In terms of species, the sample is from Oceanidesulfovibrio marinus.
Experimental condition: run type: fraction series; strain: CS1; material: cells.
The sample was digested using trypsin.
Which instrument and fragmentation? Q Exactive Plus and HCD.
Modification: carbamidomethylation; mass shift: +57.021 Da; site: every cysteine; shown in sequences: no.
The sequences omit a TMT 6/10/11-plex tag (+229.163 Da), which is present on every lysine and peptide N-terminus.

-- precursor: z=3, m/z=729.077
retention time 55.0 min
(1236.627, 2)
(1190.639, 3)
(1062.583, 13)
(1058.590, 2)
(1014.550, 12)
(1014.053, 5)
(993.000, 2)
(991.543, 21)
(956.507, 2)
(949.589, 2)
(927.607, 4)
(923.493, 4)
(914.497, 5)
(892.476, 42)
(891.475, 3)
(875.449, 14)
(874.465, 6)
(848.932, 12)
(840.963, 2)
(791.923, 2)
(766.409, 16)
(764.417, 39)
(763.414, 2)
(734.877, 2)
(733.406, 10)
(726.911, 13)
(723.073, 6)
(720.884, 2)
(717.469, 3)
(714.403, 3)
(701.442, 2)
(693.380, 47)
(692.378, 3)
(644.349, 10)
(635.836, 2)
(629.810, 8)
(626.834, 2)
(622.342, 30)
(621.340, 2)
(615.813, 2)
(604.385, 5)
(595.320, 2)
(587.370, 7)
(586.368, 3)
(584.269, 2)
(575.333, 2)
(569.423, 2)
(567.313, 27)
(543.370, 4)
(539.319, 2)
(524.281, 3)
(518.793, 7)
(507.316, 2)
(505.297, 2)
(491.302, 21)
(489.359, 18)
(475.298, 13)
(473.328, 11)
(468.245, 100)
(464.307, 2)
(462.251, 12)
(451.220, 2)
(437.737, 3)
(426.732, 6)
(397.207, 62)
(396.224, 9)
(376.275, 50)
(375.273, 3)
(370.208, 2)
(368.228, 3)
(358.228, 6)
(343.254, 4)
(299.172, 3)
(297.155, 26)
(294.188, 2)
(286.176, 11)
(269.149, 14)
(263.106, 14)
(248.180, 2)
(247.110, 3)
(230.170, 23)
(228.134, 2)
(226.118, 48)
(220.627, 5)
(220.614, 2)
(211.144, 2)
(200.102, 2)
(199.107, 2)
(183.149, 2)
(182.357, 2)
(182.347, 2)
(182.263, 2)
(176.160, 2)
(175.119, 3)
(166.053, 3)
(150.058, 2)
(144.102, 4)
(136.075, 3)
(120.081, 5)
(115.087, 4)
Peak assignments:
120.081 immonium F
230.170 intact tag
358.228 b1
376.275 y1
464.307 y6(2+)
489.359 y2
505.297 b2
604.385 y3
717.469 y4
723.073 precursor-H2O(3+)
726.911 y11(2+)
733.406 b4
840.963 y13(2+)
914.497 y14(2+)
927.607 y6
Sequences that fit:
  QFLDSVSTEPLLDIK and a sodium ion in place of a proton (+21.982 Da), position not fixed by the fragments (prob. 40%)
Measured neutral mass: 2184.209 Da